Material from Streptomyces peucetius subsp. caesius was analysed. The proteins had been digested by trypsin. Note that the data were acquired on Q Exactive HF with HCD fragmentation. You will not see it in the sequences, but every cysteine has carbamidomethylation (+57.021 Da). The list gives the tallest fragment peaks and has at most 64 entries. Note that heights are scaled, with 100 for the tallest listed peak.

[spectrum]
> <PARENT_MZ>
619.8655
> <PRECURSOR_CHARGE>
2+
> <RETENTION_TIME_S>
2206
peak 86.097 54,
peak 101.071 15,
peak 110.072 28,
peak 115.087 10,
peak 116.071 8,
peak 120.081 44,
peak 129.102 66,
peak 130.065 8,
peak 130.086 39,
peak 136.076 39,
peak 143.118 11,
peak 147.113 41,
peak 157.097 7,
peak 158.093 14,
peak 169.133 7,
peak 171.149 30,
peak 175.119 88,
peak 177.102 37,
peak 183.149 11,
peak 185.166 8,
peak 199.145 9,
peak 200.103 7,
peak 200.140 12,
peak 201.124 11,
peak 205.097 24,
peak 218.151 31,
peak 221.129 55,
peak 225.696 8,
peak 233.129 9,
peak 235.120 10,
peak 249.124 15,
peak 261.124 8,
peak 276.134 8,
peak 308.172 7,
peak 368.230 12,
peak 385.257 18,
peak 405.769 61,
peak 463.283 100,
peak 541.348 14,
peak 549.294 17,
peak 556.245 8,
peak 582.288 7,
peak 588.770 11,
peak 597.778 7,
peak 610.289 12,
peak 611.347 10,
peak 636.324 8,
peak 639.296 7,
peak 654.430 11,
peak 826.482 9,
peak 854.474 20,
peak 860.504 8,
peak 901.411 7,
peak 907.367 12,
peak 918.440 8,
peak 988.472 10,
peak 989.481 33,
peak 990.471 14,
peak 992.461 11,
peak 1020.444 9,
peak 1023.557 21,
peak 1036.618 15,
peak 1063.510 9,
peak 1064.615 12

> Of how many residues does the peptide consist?
Its length is 11 residues.

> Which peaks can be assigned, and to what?
y1 +R 175.119 | y3 +PL 385.257 | y5 +GV 541.348 | y6 +L 654.430 | y7^2+ +R 405.769 | y8^2+ +D 463.283 | b2 +VV 199.145 | b8 854.474 | b10 +PL 1064.615 | y1-17 158.093 | y3-17 368.230 | y9-17 1023.557 | a2 171.149 | a8 826.482 | a10 1036.618 | precursor-17^2+ 611.347 | imm L/I 86.097

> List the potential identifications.
VVDDRLGVPLR
Certainty: confident, 99%
Other candidates: nothing close

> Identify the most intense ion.
What appears at m/z 463.283 is y8^2+, namely the last 8 residues (DRLGVPLR), charge 2+.

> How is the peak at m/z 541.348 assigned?
Peak at m/z 541.348, assigned y5: the last 5 residues (GVPLR), charge 1+.